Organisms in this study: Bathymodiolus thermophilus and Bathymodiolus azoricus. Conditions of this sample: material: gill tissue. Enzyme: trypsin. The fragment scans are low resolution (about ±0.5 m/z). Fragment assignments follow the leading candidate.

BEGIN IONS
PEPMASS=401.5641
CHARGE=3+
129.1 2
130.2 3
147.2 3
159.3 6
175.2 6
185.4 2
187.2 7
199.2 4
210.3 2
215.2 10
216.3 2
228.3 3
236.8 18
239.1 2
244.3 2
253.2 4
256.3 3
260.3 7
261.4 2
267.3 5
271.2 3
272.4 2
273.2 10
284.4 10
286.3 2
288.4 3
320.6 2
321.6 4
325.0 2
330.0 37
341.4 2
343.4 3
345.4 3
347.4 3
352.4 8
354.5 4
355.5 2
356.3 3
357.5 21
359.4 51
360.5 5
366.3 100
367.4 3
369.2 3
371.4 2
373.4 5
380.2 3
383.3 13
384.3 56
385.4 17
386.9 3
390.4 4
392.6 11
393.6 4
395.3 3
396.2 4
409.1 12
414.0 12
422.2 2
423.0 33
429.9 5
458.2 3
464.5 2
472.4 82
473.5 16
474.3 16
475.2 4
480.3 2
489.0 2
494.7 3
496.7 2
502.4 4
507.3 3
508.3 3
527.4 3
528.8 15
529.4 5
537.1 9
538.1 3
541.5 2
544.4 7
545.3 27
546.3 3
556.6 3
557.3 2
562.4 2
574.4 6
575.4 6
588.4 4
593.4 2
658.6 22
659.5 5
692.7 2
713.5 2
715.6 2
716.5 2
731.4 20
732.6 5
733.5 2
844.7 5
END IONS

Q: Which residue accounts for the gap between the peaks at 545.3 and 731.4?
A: Gap of 186.1 observed, consistent with residue mass 186.1 for tryptophan (W).

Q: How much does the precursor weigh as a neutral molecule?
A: 1201.670 Da, calculated as (m/z − 1.00728) × 3.

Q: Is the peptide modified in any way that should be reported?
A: Nope.

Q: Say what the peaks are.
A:
147.2 y1 +K
260.3 y2 +L
359.4 y3 +V
472.4 y4 +L
236.8 y4++
658.6 y5 +W
330.0 y5++
545.3 b5
273.2 b5++
731.4 b6 +W
366.3 b6++
357.5 b6-H2O++
414.0 b7-H2O++ or y7-H2O++
423.0 y7++ or b7++
528.8 b9++ or y9-H2O++
360.5 y3 isotope
473.5 y4 isotope
546.3 b5 isotope
659.5 y5 isotope
732.6 b6 isotope

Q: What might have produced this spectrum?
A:
* KTEDAWLVLK 99%

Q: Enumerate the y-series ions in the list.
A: y1, y2, y3, y4 and y5.